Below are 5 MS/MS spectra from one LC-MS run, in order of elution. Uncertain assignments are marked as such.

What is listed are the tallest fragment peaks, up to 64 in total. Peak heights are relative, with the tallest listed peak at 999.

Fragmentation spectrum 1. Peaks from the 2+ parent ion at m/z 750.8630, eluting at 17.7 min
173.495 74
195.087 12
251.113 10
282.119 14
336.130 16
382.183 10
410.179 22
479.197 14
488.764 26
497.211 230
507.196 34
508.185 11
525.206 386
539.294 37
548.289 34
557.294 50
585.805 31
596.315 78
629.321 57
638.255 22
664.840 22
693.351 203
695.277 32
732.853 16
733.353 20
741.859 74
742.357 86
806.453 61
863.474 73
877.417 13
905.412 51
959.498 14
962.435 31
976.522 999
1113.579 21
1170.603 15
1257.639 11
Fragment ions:
- 539.294: y5
- 596.315: y6 +G
- 806.453: y8 +PI
- 863.474: y9 +G
- 976.522: y10 +P[+15.9949]
- 488.764: y10++
- 1113.579: y11 +H
- 557.294: y11++
- 1170.603: y12 +G
- 585.805: y12++
- 1257.639: y13 +S
- 629.321: y13++
- 664.840: y14++ +A
- 693.351: y15++ +G
- 525.206: b6
- 638.255: b7 +P[+15.9949]
- 695.277: b8 +G
- 905.412: b10 +PI
- 962.435: b11 +G
- 959.498: y10-NH3
- 507.196: b6-H2O
- 497.211: a6
- 877.417: a10
- 741.859: prec-H2O++
- 742.357: prec-NH3++
- 195.087: internal GH
- 251.113: internal HP[+15.9949]
- 282.119: internal SGH
Top hit: DGASGHP[+15.9949]GPIGPP[+15.9949]GPR, 0.65; or something else, 0.35

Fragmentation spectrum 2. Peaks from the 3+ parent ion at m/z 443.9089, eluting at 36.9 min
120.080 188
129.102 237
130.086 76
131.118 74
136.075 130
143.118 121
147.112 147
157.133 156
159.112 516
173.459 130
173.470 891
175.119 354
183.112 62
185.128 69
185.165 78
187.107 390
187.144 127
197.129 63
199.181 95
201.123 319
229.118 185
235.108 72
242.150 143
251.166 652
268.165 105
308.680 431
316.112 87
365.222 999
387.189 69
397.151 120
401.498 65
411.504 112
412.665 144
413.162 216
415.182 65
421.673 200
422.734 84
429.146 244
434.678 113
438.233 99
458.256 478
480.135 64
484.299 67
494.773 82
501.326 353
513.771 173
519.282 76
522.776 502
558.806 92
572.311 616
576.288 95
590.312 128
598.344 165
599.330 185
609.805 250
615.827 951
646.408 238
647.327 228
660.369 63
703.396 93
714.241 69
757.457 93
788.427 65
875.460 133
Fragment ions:
- 175.119: y1 +R
- 501.326: y4 +GLR
- 251.166: y4++
- 308.680: y5++ +N[+0.9840]
- 365.222: y6++ +I
- 422.734: y7++ +D
- 458.256: y8++ +A
- 522.776: y9++ +E
- 572.311: y10++ +V
- 615.827: y11++ +S
- 187.107: b2 +VS
- 484.299: y4-NH3
- 599.330: y5-NH3
- 513.771: y9-H2O++
- 268.165: b3-H2O
- 159.112: a2
- 438.233: prec-NH3+++
- 201.123: internal VE-CO
- 229.118: internal VE
- 316.112: internal EAD
- 387.189: internal SVEA
- 415.182: internal VEAD
Top hit: VSVEADIN[+0.9840]GLRR, 0.99
Explained intensity: 56%

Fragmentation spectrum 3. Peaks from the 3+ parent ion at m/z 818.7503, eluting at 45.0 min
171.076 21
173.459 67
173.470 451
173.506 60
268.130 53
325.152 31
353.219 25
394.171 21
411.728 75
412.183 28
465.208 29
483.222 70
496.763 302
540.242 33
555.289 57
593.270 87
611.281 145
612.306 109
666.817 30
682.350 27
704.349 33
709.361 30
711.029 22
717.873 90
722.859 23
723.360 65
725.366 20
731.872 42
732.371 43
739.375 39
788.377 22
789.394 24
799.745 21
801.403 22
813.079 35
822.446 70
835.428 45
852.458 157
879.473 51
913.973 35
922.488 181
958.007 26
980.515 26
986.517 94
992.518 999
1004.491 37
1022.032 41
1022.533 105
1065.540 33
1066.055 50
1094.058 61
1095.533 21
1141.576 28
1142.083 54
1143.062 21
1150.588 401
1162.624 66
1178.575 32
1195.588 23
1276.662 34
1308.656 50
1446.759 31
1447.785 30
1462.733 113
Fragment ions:
- 555.289: y5
- 612.306: y6 +G
- 822.446: y8 +PI
- 411.728: y8++
- 879.473: y9 +G
- 992.518: y10 +P[+15.9949]
- 496.763: y10++
- 1162.624: y12 +GL
- 1276.662: y13 +N
- 1446.759: y15 +GL
- 922.488: y19++
- 958.007: y20++ +A
- 986.517: y21++ +G
- 1022.032: y22++ +A
- 1065.540: y23++ +S
- 1094.058: y24++ +G
- 1150.588: y25++ +P[+15.9949]
- 799.745: y26+++ +P
- 268.130: b3 +GPP[+15.9949]
- 325.152: b4 +G
- 412.183: b5 +S
- 483.222: b6 +A
- 540.242: b7 +G
- 611.281: b8 +A
- 1178.575: b14
- 1462.733: b17 +NGL
- 731.872: b17++
- 913.973: y19-NH3++
- 1141.576: y25-H2O++
- 1142.083: y25-NH3++
- 394.171: b5-H2O
- 465.208: b6-H2O
- 593.270: b8-H2O
- 666.817: b16-NH3++
- 722.859: b17-H2O++
- 723.360: b17-NH3++
- 813.079: prec-NH3+++
- 171.076: internal P[+15.9949]G
- 732.371: b17++ M+1
Top hit: GPP[+15.9949]GSAGAPGKDGLNGLP[+15.9949]GPIGP[+15.9949]P[+15.9949]GPR, 0.35; or GPP[+15.9949]GSAGAPGKDGLNGLP[+15.9949]GPIGPP[+15.9949]GP[+15.9949]R, 0.35; or something else, 0.30
Positional isomers that this scan does not fully resolve.

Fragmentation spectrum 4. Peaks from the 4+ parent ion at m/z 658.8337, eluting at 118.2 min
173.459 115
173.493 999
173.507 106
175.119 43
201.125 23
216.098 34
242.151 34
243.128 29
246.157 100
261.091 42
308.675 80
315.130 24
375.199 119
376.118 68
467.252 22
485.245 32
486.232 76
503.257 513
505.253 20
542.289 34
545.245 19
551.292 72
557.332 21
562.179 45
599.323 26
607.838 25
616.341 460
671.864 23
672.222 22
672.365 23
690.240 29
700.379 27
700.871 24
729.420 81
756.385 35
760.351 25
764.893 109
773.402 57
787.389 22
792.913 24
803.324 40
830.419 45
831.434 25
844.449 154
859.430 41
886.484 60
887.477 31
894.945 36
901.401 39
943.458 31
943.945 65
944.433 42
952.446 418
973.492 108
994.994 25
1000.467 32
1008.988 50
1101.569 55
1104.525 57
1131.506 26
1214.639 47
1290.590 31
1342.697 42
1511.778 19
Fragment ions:
- 175.119: y1 +R
- 246.157: y2 +A
- 375.199: y3 +E
- 503.257: y4 +Q
- 616.341: y5 +I
- 308.675: y5++
- 729.420: y6 +I
- 844.449: y7 +D
- 973.492: y8 +E
- 1104.525: y9 +M
- 1290.590: y11 +GE
- 557.332: b4
- 773.402: b6 +TD
- 886.484: b7 +I
- 1101.569: b9 +SQ
- 551.292: b9++
- 1214.639: b10 +I
- 607.838: b10++
- 1342.697: b11 +Q
- 671.864: b11++
- 700.379: b12++ +G
- 467.252: b12+++
- 764.893: b13++ +E
- 830.419: b14++ +M
- 894.945: b15++ +E
- 952.446: b16++ +D
- 1008.988: b17++ +I
- 485.245: y4-H2O
- 486.232: y4-NH3
- 243.128: y4-H2O++
- 599.323: y5-NH3
- 756.385: b6-NH3
- 542.289: b9-H2O++
- 1511.778: b13-NH3
- 943.458: b16-H2O++
- 943.945: b16-NH3++
- 1000.467: b17-NH3++
- 216.098: internal SQ
- 242.151: internal QI
- 261.091: internal EM
- 315.130: internal QGE
- 376.118: internal MED
- 672.365: b11++ M+1
Top hit: K[+58.0055]KLETDISQIQGEMEDIIQEAR, 0.35; or KK[+58.0055]LETDISQIQGEMEDIIQEAR, 0.35; or something else, 0.30
Positional isomers that this scan does not fully resolve.

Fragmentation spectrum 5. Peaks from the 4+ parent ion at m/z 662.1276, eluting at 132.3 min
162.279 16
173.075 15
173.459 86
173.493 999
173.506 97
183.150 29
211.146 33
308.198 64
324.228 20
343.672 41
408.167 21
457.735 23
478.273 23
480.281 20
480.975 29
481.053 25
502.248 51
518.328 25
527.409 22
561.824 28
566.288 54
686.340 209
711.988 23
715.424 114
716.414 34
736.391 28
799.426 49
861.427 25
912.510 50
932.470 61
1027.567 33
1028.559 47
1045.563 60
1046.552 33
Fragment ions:
- 502.248: y4
- 686.340: y6 +PS
- 343.672: y6++
- 799.426: y7 +L
- 912.510: y8 +L
- 561.824: y10++ +PL
- 715.424: y13++ +PPI
- 736.391: b7
- 308.198: internal IPP
- 324.228: internal IPL
- 480.281: internal PPTAI
- 566.288: internal PPEEI
Top hit: AVPPEEIPPTAIPPIPLLLPSPEEK via the M+1 peak, 0.90
Explained intensity: 29%

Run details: Taxonomy: Sus scrofa. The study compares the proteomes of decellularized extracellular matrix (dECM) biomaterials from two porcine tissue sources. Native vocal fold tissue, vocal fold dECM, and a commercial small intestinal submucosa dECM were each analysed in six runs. Sample conditions: material: vocal fold; treatment: decellularized. Peptides were generated by digestion with trypsin. Note that the instrument was Orbitrap Fusion.